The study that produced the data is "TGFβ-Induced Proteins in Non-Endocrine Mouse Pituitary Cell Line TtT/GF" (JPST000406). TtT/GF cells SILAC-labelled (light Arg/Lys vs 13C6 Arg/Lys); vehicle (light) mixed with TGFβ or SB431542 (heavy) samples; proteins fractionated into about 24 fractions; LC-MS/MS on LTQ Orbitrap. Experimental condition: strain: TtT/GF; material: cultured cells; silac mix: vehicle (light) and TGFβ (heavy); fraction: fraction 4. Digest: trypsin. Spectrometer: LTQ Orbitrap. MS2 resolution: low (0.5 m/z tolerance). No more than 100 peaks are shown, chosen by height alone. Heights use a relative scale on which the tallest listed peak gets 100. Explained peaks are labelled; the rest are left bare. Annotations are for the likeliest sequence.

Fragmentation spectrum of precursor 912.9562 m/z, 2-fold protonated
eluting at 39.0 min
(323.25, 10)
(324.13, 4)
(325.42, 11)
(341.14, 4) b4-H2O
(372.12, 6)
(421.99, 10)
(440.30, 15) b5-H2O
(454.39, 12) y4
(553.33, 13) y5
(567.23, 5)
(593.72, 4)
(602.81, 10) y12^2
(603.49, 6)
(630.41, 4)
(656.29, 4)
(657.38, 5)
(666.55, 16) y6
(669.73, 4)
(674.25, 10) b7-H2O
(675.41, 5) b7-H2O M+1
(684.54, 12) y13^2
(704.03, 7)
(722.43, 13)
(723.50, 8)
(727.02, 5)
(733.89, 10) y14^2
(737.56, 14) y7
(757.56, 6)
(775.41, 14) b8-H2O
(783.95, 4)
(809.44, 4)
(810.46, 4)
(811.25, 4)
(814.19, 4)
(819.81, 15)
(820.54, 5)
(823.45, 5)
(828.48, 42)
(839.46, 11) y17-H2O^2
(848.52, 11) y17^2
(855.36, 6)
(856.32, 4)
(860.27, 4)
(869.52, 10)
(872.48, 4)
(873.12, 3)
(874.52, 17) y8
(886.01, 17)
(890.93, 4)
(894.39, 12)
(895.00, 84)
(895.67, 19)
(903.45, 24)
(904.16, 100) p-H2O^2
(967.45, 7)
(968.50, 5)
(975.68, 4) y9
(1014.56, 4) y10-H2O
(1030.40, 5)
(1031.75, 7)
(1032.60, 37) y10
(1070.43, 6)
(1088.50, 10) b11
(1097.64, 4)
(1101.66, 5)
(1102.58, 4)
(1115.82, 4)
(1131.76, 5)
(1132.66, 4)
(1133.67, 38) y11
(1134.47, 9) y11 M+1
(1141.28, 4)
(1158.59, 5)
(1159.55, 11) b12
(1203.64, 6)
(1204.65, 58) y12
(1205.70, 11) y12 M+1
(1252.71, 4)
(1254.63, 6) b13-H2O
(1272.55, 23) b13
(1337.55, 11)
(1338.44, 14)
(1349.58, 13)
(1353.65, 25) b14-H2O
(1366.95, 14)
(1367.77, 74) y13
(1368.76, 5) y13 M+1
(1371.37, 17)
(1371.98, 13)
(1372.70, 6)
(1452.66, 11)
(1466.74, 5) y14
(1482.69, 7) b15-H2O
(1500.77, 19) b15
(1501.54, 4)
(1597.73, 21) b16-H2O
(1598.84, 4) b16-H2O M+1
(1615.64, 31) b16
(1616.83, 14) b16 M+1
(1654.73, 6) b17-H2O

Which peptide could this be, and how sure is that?
EGATVYATGTHALVEDGK[Label:13C(6)] - 99%

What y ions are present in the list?
y4, y5, y6, y7, y8, y9, y10, y11, y12, y13, y14 and y17.

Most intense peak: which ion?
You are looking at p-H2O^2 at m/z 904.16, which corresponds to the whole peptide after loss of water.

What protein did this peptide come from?
Pyrroline-5-carboxylate reductase 2 (Pycr2, Q922Q4), residues 130 to 147.

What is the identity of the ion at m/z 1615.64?
For m/z 1615.64, the assignment is b16: the first 16 residues (EGATVYATGTHALVED), charge 1+.